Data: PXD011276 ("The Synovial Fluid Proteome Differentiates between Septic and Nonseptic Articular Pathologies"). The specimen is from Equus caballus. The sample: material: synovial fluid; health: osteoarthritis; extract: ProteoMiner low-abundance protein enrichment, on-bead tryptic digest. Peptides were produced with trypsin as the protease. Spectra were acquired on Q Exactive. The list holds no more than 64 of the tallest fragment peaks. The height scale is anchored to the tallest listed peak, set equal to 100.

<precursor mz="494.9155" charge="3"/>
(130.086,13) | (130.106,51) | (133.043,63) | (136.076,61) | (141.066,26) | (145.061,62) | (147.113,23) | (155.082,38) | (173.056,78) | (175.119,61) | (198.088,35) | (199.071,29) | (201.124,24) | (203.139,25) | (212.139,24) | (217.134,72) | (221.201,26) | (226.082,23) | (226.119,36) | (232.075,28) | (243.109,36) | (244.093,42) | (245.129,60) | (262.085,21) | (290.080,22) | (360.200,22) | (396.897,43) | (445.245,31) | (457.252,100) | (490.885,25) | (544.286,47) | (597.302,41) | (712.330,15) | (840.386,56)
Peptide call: GADVREPDVSPQGR (prob. 0.90)
Modified residues: none
Chemical formula: C60H99N21O23
Calculated mass: 1481.7223 Da
Precursor mass error: +1.6 ppm
Intensity explained: 26%
Source protein: C-type mannose receptor 2 (MRC2, F6SEM5)
Location: 782-795
Organism: Equus caballus
Peaks accounted for: y4 (457.252), y1 (175.119), b8 (840.386), y5 (544.286), b3 (244.093), b3-18 (226.082), y3 (360.200)